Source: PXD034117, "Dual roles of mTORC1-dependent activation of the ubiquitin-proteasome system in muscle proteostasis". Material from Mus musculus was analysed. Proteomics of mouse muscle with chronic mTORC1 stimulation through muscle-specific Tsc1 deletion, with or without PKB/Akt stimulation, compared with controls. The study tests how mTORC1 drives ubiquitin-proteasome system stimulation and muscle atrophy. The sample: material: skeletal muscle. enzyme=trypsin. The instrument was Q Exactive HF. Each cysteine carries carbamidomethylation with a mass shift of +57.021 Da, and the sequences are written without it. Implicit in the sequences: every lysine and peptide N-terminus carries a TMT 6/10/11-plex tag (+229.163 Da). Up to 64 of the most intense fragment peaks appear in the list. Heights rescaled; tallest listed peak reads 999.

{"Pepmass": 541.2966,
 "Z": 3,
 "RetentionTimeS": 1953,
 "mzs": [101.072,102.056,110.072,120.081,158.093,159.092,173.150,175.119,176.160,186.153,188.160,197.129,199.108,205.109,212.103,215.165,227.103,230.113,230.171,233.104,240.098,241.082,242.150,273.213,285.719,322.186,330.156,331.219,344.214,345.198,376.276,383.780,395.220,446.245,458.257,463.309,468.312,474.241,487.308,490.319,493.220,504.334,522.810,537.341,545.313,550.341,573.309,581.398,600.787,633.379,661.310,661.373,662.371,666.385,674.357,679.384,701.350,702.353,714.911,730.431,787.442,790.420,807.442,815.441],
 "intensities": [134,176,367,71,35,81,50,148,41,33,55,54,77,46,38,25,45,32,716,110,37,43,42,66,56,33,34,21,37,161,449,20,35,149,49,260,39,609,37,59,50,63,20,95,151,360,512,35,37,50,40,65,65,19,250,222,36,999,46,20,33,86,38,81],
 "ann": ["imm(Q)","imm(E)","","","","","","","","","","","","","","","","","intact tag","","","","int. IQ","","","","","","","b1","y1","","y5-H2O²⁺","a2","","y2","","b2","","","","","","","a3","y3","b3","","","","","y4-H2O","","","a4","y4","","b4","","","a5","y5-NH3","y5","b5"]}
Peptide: DEVEIQESSK
How sure: 0.99
PTMs: only the fixed ones
Chemical formula: C63[13C]8H118N14[15N]2O26
Calculated monoisotopic mass: 1620.8612 Da
Mass error: +4.2 ppm
Matched intensity: 70%
Taxon: Mus musculus
Order taken from the database: none